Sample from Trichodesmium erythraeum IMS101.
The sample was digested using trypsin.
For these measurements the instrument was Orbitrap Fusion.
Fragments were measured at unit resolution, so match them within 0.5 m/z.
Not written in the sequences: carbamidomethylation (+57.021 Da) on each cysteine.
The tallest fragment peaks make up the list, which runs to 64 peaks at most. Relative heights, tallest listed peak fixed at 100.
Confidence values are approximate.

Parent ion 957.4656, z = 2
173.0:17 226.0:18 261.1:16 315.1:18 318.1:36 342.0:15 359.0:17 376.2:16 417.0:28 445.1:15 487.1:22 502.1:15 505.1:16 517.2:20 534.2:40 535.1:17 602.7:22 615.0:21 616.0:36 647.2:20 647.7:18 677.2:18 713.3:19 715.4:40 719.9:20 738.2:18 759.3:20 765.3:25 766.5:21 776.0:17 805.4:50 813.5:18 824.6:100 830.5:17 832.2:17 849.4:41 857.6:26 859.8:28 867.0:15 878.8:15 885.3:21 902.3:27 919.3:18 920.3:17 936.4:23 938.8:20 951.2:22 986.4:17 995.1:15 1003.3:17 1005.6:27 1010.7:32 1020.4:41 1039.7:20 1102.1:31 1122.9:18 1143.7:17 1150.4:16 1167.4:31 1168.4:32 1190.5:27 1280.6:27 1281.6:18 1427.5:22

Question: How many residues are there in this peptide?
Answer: The peptide is 18 residues long.

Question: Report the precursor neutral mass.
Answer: 1912.917 Da = 2 × (m/z − 1.00728).

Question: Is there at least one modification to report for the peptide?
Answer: None to report.

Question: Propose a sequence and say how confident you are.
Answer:
1. ATAQDFLFTGNTLSENGK	secure, 98%

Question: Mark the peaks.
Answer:
318.1 y3
534.2 y5
647.2 y6
919.3 y9
1020.4 y10
1167.4 y11
1280.6 y12
1427.5 y13
173.0 b2
487.1 b5
517.2 y5-NH3
1150.4 y11-NH3
226.0 b3-H2O
535.1 y5 M+1
1281.6 y12 M+1

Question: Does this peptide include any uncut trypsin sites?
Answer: No missed cleavages.